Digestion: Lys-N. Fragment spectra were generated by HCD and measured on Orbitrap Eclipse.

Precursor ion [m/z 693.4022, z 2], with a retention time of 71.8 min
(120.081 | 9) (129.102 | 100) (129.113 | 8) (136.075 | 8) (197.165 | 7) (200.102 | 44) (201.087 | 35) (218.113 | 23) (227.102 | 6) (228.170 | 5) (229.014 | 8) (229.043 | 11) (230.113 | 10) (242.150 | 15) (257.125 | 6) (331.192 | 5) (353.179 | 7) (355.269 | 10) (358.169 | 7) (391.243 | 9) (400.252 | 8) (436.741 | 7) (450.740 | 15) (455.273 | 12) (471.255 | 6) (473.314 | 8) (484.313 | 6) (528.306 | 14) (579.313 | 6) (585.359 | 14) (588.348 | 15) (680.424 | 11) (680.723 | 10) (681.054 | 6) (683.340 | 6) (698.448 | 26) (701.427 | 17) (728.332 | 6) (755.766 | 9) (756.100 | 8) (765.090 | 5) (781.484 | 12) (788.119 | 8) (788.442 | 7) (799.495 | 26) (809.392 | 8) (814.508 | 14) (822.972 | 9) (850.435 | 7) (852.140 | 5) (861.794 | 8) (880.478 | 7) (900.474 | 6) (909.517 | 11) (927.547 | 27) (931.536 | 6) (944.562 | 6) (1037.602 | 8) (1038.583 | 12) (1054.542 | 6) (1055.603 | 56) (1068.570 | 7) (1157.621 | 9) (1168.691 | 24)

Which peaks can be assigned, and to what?
b9 1055.603; y2-H2O 200.102; y2-NH3 201.087; b8 927.547; b7 799.495; b6 698.448; b10 1168.691; y2 218.113; QL internal 242.150; b9(2+) 528.306; b5 585.359; b7-H2O 781.484; b9-NH3 1038.583; b8-H2O(2+) 455.273; b6-H2O 680.424; TQ internal 230.113; b3 355.269; b7-H2O(2+) 391.243; b7(2+) 400.252; b9-H2O 1037.602; TQQ internal 358.169; QQ internal 257.125; b4 484.313; LTQQ internal 471.255; y3 331.192

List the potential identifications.
KIIETLTQQLQA (secure, 99%)
Probably co-isolated: KERVC[Carbamidomethyl]NLIDSGTKEGASILLDGRKI/4 at m/z 693.88, with y5 588.348; y6 701.427; y7 814.508; b7 900.474